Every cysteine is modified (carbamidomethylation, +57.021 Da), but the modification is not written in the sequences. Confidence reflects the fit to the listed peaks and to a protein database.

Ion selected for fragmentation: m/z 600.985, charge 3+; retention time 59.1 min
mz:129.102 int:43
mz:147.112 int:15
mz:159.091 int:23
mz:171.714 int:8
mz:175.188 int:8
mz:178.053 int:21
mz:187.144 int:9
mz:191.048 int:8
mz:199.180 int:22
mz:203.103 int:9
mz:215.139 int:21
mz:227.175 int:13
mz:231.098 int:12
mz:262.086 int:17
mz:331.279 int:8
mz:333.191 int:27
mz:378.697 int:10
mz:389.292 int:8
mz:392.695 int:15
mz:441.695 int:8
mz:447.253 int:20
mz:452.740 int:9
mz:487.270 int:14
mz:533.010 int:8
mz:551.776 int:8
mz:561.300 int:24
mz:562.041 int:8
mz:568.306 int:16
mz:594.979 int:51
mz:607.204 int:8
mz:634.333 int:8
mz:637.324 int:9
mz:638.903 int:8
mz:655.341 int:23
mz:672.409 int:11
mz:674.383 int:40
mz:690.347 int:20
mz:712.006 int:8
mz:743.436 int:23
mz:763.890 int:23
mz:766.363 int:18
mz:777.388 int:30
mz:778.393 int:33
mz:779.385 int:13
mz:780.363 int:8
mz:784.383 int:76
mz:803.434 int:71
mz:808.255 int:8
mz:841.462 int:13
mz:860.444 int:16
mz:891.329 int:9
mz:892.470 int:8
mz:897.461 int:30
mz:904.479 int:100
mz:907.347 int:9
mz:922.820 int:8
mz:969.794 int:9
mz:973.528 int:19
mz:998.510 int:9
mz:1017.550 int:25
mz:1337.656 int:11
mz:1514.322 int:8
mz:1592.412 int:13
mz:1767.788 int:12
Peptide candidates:
1) GAKPVDSELTELDIWK (99%)
Modified residues: none
Calculated monoisotopic mass: 1799.9305 Da
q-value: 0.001
From protein: Pre-mRNA-splicing factor cwf28 (cwf28, O43031)
Protein positions: 228-243
Taxon: Schizosaccharomyces pombe
Observed mass: 1799.933 Da
Termini: one end was not made by the enzyme
Order taken from the database: G1-D6, D13-I14
Ions assigned:
  147.11 y1
  333.19 y2
  561.30 y4
  674.38 y5
  803.43 y6
  904.48 y7
  452.74 y7²⁺
  1017.55 y8
  568.31 b6
  655.34 b7
  784.38 b8
  392.70 b8²⁺
  897.46 b9
  998.51 b10
  129.10 y1-H2O
  763.89 y13-H2O²⁺
  637.32 b7-H2O
  766.36 b8-H2O
  1337.66 b13-H2O
  594.98 precursor-H2O³⁺
  187.14 int. LT-CO
  203.10 int. TE-CO
  215.14 int. LT
  231.10 int. TE
  159.09 immonium W

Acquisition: This sample is of Schizosaccharomyces pombe origin. The study asks which proteins associate with the essential fission yeast G-patch protein Cwf28, to place it within the spliceosome. Native Cwf28-containing complexes were isolated by tandem affinity purification from a TAP-tagged strain and identified by LC-MS/MS. Two biological replicates were each measured in technical duplicate, with no control pulldown. Experimental condition: strain: h- cwf28-TAP::KanMX4; genotype: Cwf28 C-terminally TAP-tagged; material: tandem affinity purification eluate from cells; treatment: bait: Cwf28-TAP; medium: YE + 5S, 32 °C; extract: tandem affinity purification, tryptic digest. The proteins underwent trypsin digestion. Spectra from LTQ Orbitrap Elite, fragmentation method HCD.